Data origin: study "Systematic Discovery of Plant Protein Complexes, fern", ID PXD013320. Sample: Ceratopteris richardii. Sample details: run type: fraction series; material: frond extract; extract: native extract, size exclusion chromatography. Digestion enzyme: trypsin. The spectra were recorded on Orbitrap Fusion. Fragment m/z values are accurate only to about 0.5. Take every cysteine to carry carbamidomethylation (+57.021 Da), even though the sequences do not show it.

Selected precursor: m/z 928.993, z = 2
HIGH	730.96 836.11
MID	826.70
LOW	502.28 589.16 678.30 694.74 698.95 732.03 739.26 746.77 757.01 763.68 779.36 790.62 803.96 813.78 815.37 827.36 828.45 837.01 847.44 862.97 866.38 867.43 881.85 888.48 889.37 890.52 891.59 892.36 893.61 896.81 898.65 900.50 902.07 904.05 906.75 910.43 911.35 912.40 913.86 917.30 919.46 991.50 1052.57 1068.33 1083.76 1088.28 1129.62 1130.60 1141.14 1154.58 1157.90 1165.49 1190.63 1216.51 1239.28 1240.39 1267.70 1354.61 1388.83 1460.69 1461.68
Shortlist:
  SVPLPM(ox)SPLESLASSAVR (0.90)
Formula: C80H137N21O27S
Calculated mass: 1855.9713 Da
Share of listed intensity explained: 52%
Protein's organism: Ceratopteris richardii
Measured neutral mass: 1855.971 Da
Stretches of unproven order: S1-V2, P3-L4, P5-S7, P8-L9, E10-S11, A13-R18
Fragment ions:
502.28 y5-NH3
730.96 y14^2+
826.70 y16-H2O^2+
836.11 y16^2+
919.46 y9
1129.62 y11
1130.60 y11 isotope
1154.58 b11
1267.70 b12
1460.69 y14
1461.68 y14 isotope